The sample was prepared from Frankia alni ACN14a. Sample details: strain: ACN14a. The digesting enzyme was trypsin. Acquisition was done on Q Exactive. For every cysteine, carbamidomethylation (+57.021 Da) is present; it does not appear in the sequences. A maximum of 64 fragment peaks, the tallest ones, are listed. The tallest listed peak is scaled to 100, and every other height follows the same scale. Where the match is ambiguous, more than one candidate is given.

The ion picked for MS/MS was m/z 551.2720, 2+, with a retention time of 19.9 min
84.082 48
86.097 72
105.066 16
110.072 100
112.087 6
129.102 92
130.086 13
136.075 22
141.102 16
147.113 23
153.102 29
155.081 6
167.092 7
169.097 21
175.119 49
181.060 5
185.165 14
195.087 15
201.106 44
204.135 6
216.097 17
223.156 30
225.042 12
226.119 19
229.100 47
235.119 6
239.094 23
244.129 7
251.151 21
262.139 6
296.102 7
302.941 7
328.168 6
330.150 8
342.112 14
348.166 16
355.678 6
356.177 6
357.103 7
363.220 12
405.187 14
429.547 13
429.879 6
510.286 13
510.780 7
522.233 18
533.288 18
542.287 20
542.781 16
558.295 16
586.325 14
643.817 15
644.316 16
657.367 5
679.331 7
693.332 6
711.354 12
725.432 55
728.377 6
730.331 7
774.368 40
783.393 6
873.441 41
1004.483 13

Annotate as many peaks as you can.
175.119  y1
558.295  y6
774.368  y8
873.441  y9
1004.483  y10
229.100  b2
328.168  b3
201.106  a2
216.097  SGA internal
112.087  Imm-R-NH3

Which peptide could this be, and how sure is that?
PMVSESGAAPR
Posterior probability: 0.99

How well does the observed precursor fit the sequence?
The error is +0.9 ppm relative to the theoretical m/z of 551.2715.

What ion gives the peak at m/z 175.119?
m/z 175.119 represents y1, namely the last residue (R), charge 1+.

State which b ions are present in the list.
b2 and b3.